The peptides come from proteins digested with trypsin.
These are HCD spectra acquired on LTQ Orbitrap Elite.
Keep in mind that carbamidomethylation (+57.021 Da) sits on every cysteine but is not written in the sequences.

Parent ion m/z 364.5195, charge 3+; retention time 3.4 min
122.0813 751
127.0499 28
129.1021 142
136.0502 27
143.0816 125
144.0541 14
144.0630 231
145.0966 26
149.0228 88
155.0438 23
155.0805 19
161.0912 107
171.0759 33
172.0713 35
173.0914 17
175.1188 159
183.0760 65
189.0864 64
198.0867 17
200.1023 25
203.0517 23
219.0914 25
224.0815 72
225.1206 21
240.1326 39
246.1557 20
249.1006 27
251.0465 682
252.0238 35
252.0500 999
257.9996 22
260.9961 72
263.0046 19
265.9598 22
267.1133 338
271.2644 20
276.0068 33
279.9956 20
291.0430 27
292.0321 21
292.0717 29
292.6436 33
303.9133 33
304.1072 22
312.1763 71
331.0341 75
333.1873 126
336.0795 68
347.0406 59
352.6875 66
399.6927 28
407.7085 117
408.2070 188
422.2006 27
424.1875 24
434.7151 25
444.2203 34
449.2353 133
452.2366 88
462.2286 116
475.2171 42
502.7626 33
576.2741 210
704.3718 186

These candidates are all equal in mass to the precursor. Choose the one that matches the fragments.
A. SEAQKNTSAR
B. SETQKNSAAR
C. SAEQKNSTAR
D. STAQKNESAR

D. The b and y ions that match come to 4 for A, 3 for B, 3 for C and 10 for D.

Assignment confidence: 99%
Fragment ions:
a2 161.0912
b2-H2O 171.0759
y1 175.1188
b2 189.0864
y2 246.1557
y3 333.1873
y6^2+ 352.6875
y7-H2O^2+ 407.7085
y7-NH3^2+ 408.2070
y4-H2O 444.2203
y8^2+ 452.2366
y4 462.2286
y9^2+ 502.7626
y5 576.2741
y6 704.3718